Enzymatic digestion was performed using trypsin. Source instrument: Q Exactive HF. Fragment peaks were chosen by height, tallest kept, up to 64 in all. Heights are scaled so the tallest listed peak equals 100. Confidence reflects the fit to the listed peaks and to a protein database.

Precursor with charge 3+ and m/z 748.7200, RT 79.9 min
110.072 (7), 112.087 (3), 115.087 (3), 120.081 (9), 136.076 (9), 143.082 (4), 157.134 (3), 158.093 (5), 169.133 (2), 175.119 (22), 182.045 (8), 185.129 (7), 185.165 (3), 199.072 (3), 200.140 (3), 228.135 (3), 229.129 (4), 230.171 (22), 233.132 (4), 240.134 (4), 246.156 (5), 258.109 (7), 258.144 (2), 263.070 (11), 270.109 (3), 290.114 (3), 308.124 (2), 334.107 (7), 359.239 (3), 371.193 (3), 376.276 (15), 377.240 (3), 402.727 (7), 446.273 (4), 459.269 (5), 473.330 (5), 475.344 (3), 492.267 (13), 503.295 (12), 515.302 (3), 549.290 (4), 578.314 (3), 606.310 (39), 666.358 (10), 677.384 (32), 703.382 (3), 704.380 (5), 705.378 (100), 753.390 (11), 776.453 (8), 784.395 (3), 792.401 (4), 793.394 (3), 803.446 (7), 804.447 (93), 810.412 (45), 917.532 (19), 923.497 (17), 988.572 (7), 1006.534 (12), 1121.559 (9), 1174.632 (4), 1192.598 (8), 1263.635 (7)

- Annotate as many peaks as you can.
  b5 705.378 | b6 804.447 | y8 810.412 | b4 606.310 | a5 677.384 | cleaved tag 230.171 | y1 175.119 | b7 917.532 | y9 923.497 | b2 492.267 | y10-CH4SO 1006.534 | y5 503.295 | int DM[Oxidation] 263.070 | y7 753.390 | y6 666.358 | y11-CH4SO 1121.559 | imm Y 136.076 | imm F 120.081 | a6 776.453 | y12-CH4SO 1192.598 | int AAD 258.109 | int ADM[Oxidation] 334.107 | int IA 185.129 | b8 988.572 | y13-CH4SO 1263.635 | y1-NH3 158.093 | y2 246.156 | int AA 143.082 | y2-NH3 229.129 | b3 549.290 | y4 446.273 | y8-H2O 792.401 | b10 1174.632 | int LGS-H2O 240.134 | int AA-CO 115.087 | a4 578.314 | int IA-CO 157.134 | b1 377.240 | y3 359.239 | int GSY-H2O 290.114 | int IAAD 371.193 | imm R-NH3 112.087 | int GSY 308.124 | int LGS 258.144

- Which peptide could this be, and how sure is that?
  [TMT6plex]-FDGGVVIAADM[Oxidation]LGSYGSLAR
Match confidence: 90%

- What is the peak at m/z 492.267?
  m/z 492.267, ion b2, the first 2 residues (FD), charge 1+.

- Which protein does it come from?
  Proteasome subunit beta type-4 (Psmb4, P99026), residues 61 to 80.

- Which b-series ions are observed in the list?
  b1, b2, b3, b4, b5, b6, b7, b8 and b10.